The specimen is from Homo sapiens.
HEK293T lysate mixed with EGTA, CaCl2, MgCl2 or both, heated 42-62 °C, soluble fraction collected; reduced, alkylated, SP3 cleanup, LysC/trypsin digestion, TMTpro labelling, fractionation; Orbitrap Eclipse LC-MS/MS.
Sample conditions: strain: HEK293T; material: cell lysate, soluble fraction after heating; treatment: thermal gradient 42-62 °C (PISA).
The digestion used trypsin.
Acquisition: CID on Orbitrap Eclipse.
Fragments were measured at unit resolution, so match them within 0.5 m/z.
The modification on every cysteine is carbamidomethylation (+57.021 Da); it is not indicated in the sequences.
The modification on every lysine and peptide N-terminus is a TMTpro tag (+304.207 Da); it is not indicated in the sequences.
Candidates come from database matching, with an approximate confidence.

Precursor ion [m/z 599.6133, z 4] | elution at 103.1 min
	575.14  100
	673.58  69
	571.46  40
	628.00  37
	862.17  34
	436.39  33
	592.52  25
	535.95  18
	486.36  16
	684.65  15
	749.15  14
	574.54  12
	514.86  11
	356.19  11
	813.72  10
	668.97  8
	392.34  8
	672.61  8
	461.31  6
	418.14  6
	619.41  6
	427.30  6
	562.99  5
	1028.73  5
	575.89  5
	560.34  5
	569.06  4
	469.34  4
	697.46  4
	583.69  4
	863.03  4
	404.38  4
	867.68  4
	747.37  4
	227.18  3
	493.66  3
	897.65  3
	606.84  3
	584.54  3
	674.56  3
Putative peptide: SPIAPEELALVHNLRK
Estimated probability: 0.99
Calculated mass: 2394.4244 Da
Precursor error: -0.1 ppm
Backbone bonds with an ion: 11 of 15
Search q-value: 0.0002
From protein: Small ribosomal subunit protein mS29 (DAP3, P51398)
Position in protein: 280-295
Observed mass: 2394.424 Da
Order not shown by the fragments: P2-I3, N13-K16
Peak labels: 392.34 = b1 | 418.14 = y4++ | 461.31 = a2 | 486.36 = y5++ | 514.86 = b7++ | 535.95 = y6++ | 571.46 = b8++ | 574.54 = a3 | 575.14 = y12+++ | 592.52 = y7++ | 628.00 = y8++ | 668.97 = y15+++ | 673.58 = b4 | 674.56 = b4 isotope | 684.65 = y9++ | 749.15 = y10++ | 813.72 = y11++ | 862.17 = y12++ | 897.65 = y13++ | 1028.73 = b7